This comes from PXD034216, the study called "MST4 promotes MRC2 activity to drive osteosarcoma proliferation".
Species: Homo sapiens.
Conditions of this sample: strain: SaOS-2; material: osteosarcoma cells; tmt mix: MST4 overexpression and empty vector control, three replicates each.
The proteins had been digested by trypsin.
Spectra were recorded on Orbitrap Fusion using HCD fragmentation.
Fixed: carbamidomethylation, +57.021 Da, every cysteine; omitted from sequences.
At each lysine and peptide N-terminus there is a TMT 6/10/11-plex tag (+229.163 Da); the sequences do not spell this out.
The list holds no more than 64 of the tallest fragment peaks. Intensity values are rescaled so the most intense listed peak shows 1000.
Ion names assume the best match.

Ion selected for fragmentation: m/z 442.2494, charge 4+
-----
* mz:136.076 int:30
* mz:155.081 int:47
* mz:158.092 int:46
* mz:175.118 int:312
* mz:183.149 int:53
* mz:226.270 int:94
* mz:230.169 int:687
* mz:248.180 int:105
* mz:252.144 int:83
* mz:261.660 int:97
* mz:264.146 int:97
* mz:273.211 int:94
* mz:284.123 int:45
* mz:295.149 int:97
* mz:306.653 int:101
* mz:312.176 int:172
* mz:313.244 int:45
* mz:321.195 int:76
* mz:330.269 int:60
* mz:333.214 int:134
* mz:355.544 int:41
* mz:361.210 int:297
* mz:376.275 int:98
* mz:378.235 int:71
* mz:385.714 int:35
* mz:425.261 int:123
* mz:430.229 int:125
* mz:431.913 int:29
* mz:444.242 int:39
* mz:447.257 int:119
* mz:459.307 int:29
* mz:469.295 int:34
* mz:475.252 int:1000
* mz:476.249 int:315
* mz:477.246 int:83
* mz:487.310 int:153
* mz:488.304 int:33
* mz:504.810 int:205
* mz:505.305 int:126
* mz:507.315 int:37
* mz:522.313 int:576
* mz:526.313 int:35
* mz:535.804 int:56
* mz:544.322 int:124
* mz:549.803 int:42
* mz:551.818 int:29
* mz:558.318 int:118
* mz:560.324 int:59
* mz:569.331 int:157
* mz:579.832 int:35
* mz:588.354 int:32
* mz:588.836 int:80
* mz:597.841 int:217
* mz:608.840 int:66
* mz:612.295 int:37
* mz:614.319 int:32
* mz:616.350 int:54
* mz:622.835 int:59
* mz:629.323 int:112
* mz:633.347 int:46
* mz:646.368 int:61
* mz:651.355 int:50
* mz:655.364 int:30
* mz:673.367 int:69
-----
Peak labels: y1 +R = 175.118 | y2 +H = 312.176 | y3 +I = 425.261 | y4 +P = 522.313 | y4++ = 261.660 | y5 +E = 651.355 | y6++ +K = 504.810 | y7++ +E = 569.331 | y8++ +G = 597.841 | y9++ +P = 646.368 | b1 +M = 361.210 | b2 +N = 475.252 | b4 +PG = 629.323 | b6++ +EK = 558.318 | b7++ +E = 622.835 | y1-NH3 = 158.092 | y2-NH3 = 295.149 | y5-H2O = 633.347 | y7-H2O++ = 560.324 | y8-H2O++ = 588.836 | b4-NH3 = 612.295 | b6-NH3++ = 549.803 | b7-NH3++ = 614.319 | a1 = 333.214 | a2 = 447.257 | int PG = 155.081 | int PGE = 284.123 | int EK-H2O = 469.295 | int EPIH = 477.246 | int EK = 487.310 | int EKE = 616.350 | int GEKE = 673.367 | tag ion = 230.169
Suggested sequence: MNPGEKEPIHR
Conf.: confident, 99%
PTMs: only the fixed ones; Formula: C71[13C]8H130N20[15N]2O21S; Backbone bonds with an ion: 10 of 10; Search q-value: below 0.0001; Protein match: Biorientation of chromosomes in cell division protein 1-like 1 (BOD1L1, Q8NFC6); Residues: 1216-1226; Species: Homo sapiens; Measured neutral mass: 1764.968 Da